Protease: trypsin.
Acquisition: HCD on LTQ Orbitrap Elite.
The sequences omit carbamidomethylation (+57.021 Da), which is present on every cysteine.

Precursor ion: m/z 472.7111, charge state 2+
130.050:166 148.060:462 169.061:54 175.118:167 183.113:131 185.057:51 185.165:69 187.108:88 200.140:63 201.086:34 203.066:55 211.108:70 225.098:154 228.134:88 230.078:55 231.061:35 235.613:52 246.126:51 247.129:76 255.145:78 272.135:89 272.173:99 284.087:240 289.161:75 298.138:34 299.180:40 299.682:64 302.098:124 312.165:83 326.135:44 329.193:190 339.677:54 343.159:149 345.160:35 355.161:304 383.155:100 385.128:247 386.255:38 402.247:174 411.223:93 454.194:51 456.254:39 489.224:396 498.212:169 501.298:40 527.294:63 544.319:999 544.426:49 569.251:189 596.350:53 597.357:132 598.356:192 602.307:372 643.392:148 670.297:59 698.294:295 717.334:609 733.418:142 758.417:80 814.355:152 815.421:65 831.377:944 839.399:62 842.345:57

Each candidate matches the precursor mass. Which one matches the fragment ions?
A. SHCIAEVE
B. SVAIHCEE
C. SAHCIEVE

Selected: A, SHCIAEVE. Tally of matched b and y ions: 7 for A, 2 for B and 4 for C.

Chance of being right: 0.99
Peak identities:
y1-H2O: 130.050
y1: 148.060
b2: 225.098
y2: 247.129
b3: 385.128
b4: 498.212
b5: 569.251
a6: 670.297
b6: 698.294